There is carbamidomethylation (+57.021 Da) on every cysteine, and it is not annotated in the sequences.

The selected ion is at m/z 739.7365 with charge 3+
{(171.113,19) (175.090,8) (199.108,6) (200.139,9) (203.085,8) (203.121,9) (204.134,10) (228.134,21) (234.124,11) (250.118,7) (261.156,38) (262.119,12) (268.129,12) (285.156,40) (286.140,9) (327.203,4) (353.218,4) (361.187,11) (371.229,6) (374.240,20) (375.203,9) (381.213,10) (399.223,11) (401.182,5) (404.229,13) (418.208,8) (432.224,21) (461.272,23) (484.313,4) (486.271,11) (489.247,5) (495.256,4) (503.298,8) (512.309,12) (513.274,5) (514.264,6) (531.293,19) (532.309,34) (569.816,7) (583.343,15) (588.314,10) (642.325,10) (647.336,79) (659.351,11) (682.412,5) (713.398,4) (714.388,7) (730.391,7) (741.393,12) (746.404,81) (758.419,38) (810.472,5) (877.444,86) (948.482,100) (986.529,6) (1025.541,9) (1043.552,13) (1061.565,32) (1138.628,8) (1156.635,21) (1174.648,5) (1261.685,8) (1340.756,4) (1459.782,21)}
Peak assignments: 204.134 is y2, 261.156 is y3, 374.240 is y4, 461.272 is y5, 532.309 is y6, 647.336 is y7, 746.404 is y8, 877.444 is y9, 948.482 is y10, 1061.565 is y11, 1174.648 is y12, 1261.685 is y13, 1459.782 is y15, 730.391 is y15^2+, 171.113 is b2, 285.156 is b3, 432.224 is b4, 531.293 is b5, 659.351 is b6, 758.419 is b7, 1043.552 is b10, 1156.635 is b11, 1340.756 is b13, 268.129 is b3-NH3, 514.264 is b5-NH3, 642.325 is b6-NH3, 741.393 is b7-NH3, 1025.541 is b10-H2O, 1138.628 is b11-H2O, 404.229 is a4, 503.298 is a5, 175.090 is AM-CO internal, 199.108 is PT internal, 200.139 is IN-CO internal, 203.085 is AM internal, 228.134 is IN internal, 234.124 is NF-CO internal, 262.119 is NF internal, 286.140 is PTS internal, 327.203 is VQV internal, 361.187 is NFV internal, 375.203 is INF internal, 399.223 is PTSL internal, 489.247 is NFVQ internal, 512.309 is PTSLL internal, 583.343 is PTSLLA internal
Best hit: GINFVQVPTSLLAMVDASIGGK (0.99)
Modifications: none
Molecular formula: C99H165N25O30S
Calculated mass: 2216.1875 Da
Precursor mass error: +0.1 ppm
Bonds covered: 18 of 21
Source protein: 3-dehydroquinate synthase (aroB, P73997)
Position in protein: 123-144
Organism: Synechocystis sp.
Observed mass: 2216.188 Da
Residues the ladder does not order: G1-I2, P8-T9, G21-K22

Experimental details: The sample derives from Synechocystis sp. PCC 6803 substr. GT-I. Sample conditions: strain: PCC 6803 substrain GT-I; material: cells; medium: BG-11; setting: turbidostat photobioreactor, artificial day-night light regime, 7% CO2. Peptides were generated by digestion with trypsin. Instrument: Q Exactive HF; fragmentation: HCD.